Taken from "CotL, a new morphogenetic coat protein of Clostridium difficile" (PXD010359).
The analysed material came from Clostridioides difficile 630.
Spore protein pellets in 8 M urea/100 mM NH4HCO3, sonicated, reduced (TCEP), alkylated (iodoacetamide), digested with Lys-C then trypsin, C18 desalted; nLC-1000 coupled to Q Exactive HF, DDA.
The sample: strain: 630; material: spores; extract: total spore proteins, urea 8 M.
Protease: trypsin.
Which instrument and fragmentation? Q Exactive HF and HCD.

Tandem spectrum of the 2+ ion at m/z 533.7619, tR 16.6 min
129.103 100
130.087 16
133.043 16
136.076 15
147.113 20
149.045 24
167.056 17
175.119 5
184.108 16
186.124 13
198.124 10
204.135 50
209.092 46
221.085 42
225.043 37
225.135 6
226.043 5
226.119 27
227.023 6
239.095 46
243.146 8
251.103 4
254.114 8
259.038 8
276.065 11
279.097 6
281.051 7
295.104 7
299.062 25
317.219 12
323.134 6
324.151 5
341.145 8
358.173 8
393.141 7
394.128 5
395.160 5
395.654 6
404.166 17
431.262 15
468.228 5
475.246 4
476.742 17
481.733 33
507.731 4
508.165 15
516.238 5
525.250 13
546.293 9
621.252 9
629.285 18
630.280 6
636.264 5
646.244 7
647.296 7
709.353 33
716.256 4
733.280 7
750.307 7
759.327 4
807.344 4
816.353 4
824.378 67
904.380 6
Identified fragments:
- 147.11: y1
- 204.14: y2
- 317.22: y3
- 431.26: y4
- 546.29: y5
- 709.35: y6
- 824.38: y7
- 476.74: y8^2
- 243.15: b2
- 358.17: b3
- 636.26: b5
- 750.31: b6
- 129.10: y1-H2O
- 130.09: y1-NH3
- 186.12: y2-H2O
- 468.23: y8-NH3^2
- 225.14: b2-H2O
- 226.12: b2-NH3
- 341.15: b3-NH3
- 733.28: b6-NH3
- 525.25: parent-NH3^2
- 393.14: internal YDN
- 394.13: internal DYD
- 508.17: internal DYDN
- 136.08: imm Y
Sequence: NKDYDNIGK
Match probability: 0.99
Mods: none
Calculated monoisotopic mass: 1065.5091 Da
Mass error: +0.1 ppm
Share of listed intensity explained: 49%
Backbone bonds with an ion: 8 of 8
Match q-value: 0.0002
Taxon: Clostridioides difficile
Observed mass: 1065.509 Da
Residues the ladder does not order: none